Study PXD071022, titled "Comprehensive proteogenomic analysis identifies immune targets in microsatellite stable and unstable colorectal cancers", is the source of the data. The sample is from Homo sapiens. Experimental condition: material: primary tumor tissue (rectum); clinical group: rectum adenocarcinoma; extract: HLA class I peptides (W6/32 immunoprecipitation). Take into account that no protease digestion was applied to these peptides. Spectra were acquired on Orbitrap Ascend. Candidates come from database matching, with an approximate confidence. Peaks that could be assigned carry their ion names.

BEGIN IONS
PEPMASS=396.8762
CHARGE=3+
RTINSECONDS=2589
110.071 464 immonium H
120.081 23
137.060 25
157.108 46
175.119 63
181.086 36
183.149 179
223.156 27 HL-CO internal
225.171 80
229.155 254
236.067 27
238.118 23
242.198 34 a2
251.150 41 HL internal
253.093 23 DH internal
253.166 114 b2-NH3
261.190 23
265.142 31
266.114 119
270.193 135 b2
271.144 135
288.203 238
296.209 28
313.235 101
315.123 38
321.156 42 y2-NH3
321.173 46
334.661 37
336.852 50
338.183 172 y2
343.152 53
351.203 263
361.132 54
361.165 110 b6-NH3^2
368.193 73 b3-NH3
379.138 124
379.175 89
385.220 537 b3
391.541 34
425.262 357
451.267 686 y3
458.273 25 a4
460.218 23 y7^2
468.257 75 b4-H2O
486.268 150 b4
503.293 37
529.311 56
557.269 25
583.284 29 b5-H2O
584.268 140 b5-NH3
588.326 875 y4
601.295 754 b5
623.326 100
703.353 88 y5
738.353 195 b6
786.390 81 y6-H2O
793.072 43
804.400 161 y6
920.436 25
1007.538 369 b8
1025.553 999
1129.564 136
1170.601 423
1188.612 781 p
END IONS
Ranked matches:
- RLDTDHLRY [99%]
Precursor mass error: +1.7 ppm
Bonds covered: 7 of 8
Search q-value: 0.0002
Neutral mass: 1187.607 Da